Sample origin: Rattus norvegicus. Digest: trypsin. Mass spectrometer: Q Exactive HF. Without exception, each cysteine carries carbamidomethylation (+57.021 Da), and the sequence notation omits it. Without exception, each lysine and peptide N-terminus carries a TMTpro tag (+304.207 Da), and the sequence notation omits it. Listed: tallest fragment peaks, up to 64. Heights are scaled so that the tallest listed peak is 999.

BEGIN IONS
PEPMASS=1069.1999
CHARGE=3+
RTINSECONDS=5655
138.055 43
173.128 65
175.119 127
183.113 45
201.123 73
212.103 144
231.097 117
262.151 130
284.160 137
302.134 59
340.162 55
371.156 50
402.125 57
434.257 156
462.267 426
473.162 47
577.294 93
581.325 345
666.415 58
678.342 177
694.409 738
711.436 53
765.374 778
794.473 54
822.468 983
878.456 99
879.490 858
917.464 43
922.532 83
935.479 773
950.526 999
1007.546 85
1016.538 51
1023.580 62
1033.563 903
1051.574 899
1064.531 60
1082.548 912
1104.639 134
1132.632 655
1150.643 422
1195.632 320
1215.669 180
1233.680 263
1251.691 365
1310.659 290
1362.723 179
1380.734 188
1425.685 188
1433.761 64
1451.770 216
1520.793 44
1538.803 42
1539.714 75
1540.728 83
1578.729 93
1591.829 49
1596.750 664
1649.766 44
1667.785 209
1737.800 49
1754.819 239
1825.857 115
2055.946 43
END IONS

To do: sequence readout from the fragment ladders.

Since the precursor at m/z 1069.1999 has charge 3+, its neutral mass is 3204.578 Da.

With water plus a proton (19.018) as the starting point, the y ladder from the C-terminus reads:
y1 175.119: +156.101 = R
y2 262.151: +87.032 = S
y4 462.267: +200.116 = a gap that could be L/I + S, or T + V
y5 577.294: +115.027 = D
y6 678.342: +101.048 = T
y7 765.374: +87.032 = S
y8 878.456: +113.082 = L/I
y9 935.479: +57.023 = G
y10 1082.548: +147.069 = F
y11 1195.632: +113.084 = L/I
y12 1310.659: +115.027 = D
y13 1425.685: +115.026 = D
y15 1596.750: +171.065 = a gap that could be G + N
y16 1667.785: +71.035 = A
y17 1754.819: +87.034 = S
y18 1825.857: +71.038 = A
y20 2055.946: +230.089 = a gap that could be E + T, or M + V
From: last y ion; to: whole peptide (MH+); difference: 1149.64 = residues left unassigned

b-ion series, N-terminus onward, starting at 1.007 (a proton):
b1 434.257: +433.250 = E with the terminal +304.21
b2 581.325: +147.068 = F
b3 694.409: +113.084 = L/I
b4 822.468: +128.059 = Q
b5 879.490: +57.022 = G
b6 950.526: +71.036 = A
b7 1051.574: +101.048 = T
b8 1150.643: +99.069 = V
b9 1251.691: +101.048 = T
b10 1380.734: +129.043 = E
b11 1451.770: +71.036 = A
b12 1538.803: +87.033 = S

So far the sequence reads EFLQGATVTEASA[171.065 Da]DDLFGLSTD[200.116 Da]SR, with masses in place of the unread parts. Leu and Ile weigh the same, so both are written L.

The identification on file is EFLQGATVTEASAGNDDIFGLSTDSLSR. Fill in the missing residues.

- GN: calculated 171.064, observed 171.065
- SL: calculated 200.116, observed 200.116
Its calculated mass is 3204.575 Da, and the precursor gives 3204.578.

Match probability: 99%
Assigned peaks: y1+ = 175.12, y2+ = 262.15, y4+ = 462.27, y5+ = 577.29, y6+ = 678.34, y7+ = 765.37, y8+ = 878.46, y9+ = 935.48, y10+ = 1082.55, y11+ = 1195.63, y12+ = 1310.66, y13+ = 1425.69, y15+ = 1596.75, y16+ = 1667.79, y17+ = 1754.82, y18+ = 1825.86, y20+ = 2055.95, b1+ = 434.26, b2+ = 581.33, b3+ = 694.41, b4+ = 822.47, b5+ = 879.49, b6+ = 950.53, b7+ = 1051.57, b8+ = 1150.64, b9+ = 1251.69, b10+ = 1380.73, b11+ = 1451.77, b12+ = 1538.80, y9-H2O+ = 917.46, y10-H2O+ = 1064.53, y15-H2O+ = 1578.73, y16-H2O+ = 1649.77, y17-NH3+ = 1737.80, b7-H2O+ = 1033.56, b8-H2O+ = 1132.63, b9-H2O+ = 1233.68, b10-H2O+ = 1362.72, b11-H2O+ = 1433.76, b12-H2O+ = 1520.79, b13-H2O+ = 1591.83, a3+ = 666.42, a4+ = 794.47, a6+ = 922.53, a7+ = 1023.58, internal TV-CO = 173.13, internal TV-H2O = 183.11, internal TV = 201.12, internal TE = 231.10, internal TEA = 302.13, internal GNDD = 402.13